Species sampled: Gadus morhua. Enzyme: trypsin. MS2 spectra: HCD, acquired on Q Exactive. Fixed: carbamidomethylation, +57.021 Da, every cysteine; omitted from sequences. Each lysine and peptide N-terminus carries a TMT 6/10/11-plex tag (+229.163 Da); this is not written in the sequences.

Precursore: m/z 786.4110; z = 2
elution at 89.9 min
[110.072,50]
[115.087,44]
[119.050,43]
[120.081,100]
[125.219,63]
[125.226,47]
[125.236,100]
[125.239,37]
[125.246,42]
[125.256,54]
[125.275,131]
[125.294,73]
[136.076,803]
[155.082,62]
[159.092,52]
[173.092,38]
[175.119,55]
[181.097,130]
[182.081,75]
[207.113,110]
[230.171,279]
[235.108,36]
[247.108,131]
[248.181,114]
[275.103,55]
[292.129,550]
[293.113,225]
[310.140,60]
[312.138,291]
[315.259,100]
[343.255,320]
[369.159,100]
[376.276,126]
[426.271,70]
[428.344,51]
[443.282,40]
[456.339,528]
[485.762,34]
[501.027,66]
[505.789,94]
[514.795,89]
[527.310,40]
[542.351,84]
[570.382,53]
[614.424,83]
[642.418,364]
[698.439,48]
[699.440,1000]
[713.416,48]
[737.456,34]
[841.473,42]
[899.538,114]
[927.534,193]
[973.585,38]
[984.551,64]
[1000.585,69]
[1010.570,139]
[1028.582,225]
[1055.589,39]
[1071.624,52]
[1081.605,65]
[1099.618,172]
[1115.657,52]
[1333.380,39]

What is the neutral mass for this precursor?
1570.807 Da. Working: subtract the proton mass 1.00728 from the m/z, then multiply by 2.

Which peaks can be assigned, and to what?
| m/z | ion |
|---|---|
| 182.081 | y1 |
| 310.140 | y2 |
| 343.255 | b1 |
| 456.339 | b2 |
| 642.418 | b3 |
| 699.440 | b4 |
| 927.534 | b6 |
| 1028.582 | b7 |
| 1099.618 | b8 |
| 292.129 | y2-18 |
| 293.113 | y2-17 |
| 1010.570 | b7-18 |
| 1081.605 | b8-18 |
| 315.259 | a1 |
| 428.344 | a2 |
| 614.424 | a3 |
| 899.538 | a6 |
| 1000.585 | a7 |
| 1071.624 | a8 |
| 155.082 | internal GP |
| 173.092 | internal TA |
| 207.113 | internal AY-28 |
| 235.108 | internal AY |
| 136.076 | immonium Y |
| 159.092 | immonium W |
| 230.171 | whole tag |

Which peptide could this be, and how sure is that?
LLWGPMTAYQY (prob. 99%)